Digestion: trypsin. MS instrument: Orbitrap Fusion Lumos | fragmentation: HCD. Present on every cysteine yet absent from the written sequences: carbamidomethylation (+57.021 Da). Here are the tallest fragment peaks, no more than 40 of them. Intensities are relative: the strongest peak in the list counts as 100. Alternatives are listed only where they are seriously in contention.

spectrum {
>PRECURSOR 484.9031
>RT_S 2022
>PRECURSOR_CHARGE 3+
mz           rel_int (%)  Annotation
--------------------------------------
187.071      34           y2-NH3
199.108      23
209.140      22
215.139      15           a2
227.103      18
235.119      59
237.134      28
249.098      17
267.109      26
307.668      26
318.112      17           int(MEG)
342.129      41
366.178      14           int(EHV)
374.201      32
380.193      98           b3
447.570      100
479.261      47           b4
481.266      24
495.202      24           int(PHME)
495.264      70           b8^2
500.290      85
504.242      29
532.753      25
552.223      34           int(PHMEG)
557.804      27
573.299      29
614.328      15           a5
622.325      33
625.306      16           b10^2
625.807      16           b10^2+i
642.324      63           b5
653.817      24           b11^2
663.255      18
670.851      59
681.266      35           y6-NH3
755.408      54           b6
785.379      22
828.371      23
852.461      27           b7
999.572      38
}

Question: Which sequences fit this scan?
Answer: IEHVYLPHMEGQ, 0.99

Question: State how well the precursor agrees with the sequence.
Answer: The computed m/z is 484.9029; the error is therefore +0.5 ppm.

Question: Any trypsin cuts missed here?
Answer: None.

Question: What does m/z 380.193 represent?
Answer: The peak at m/z 380.193 comes from b3, that is, the first 3 residues (IEH), charge 1+.

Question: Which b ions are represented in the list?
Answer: b3, b4, b5, b6, b7, b8, b10 and b11.